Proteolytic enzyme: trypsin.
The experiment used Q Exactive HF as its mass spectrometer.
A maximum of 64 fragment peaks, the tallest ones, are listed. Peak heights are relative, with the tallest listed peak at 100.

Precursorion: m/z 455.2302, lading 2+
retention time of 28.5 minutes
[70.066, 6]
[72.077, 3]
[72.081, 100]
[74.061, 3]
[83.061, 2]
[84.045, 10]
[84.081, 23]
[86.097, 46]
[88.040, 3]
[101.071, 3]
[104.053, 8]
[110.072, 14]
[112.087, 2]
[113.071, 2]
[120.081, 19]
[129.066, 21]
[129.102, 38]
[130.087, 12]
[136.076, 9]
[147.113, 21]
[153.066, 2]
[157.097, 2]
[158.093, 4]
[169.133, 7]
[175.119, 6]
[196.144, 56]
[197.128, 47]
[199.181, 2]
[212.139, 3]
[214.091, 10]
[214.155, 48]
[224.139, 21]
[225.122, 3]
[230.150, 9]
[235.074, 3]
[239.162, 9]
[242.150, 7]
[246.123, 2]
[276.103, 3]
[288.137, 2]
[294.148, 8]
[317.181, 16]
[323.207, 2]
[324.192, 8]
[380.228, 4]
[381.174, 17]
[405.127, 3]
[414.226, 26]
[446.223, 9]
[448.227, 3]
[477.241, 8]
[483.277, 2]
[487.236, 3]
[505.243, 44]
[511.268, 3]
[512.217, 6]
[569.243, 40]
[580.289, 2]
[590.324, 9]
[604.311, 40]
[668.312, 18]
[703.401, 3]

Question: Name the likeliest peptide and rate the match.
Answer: QIVGMSM[Oxidation]K
Reliability: very high, 99%
Other candidates: none

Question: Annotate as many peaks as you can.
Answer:
| m/z | ion |
|---|---|
| 72.081 | imm(V) |
| 84.045 | imm(Q-17) |
| 84.081 | imm(K-17) |
| 86.097 | imm(L/I) |
| 101.071 | a1 |
| 104.053 | imm(M) |
| 129.102 | y1-18 |
| 130.087 | y1-17 |
| 147.113 | y1 |
| 157.097 | int VG |
| 214.155 | a2 |
| 224.139 | b2-18 |
| 225.122 | b2-17 |
| 230.150 | y2-64 |
| 235.074 | int SM[Oxidation] |
| 242.150 | b2 |
| 276.103 | int GMS |
| 288.137 | int VGM |
| 294.148 | y2 |
| 317.181 | y3-64 |
| 323.207 | b3-18 |
| 324.192 | b3-17 |
| 380.228 | b4-18 |
| 381.174 | y3 |
| 446.223 | parent-18^2 |
| 505.243 | y5-64 |
| 511.268 | b5-18 |
| 512.217 | y4 |
| 569.243 | y5 |
| 604.311 | y6-64 |
| 668.312 | y6 |

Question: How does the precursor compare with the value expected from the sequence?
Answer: The calculated m/z comes out at 455.2303, for an error of -0.1 ppm.

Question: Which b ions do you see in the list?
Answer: b2.